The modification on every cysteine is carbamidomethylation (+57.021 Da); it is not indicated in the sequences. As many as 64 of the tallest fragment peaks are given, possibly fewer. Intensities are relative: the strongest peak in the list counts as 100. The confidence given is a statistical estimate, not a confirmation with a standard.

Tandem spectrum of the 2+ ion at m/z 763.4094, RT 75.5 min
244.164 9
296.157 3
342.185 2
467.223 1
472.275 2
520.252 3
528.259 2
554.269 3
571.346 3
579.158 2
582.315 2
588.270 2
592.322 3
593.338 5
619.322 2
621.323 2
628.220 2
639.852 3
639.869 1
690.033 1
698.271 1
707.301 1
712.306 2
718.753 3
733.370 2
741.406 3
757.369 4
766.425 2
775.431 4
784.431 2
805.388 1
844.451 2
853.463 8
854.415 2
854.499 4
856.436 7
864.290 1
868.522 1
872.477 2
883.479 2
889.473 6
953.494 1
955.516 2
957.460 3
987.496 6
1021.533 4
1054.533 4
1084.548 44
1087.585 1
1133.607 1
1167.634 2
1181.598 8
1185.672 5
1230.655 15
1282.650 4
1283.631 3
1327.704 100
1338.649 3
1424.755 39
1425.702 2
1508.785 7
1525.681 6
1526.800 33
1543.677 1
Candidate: TPPPLMNGFVLDPK (0.99)
Chemical formula: C71H112N16O19S; Bond coverage: 10 of 13; Observed mass: 1524.804 Da; Order not shown by the fragments: L5-M6, G8-F9, P13-K14
Ions assigned: 1327.70 y12, 1424.76 y13, 1230.66 y11, 244.16 y2, 889.47 y8, 775.43 y7, 1054.53 b10, 1282.65 b12, 296.16 b3, 571.35 y5, 1167.63 b11, 733.37 b7-H2O, 472.28 y4, 342.19 internal PLM, 619.32 b6-H2O, 1133.61 y10

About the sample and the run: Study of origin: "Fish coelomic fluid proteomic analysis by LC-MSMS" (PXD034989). The peptides come from proteins digested with trypsin. Instrument for these spectra: timsTOF Pro.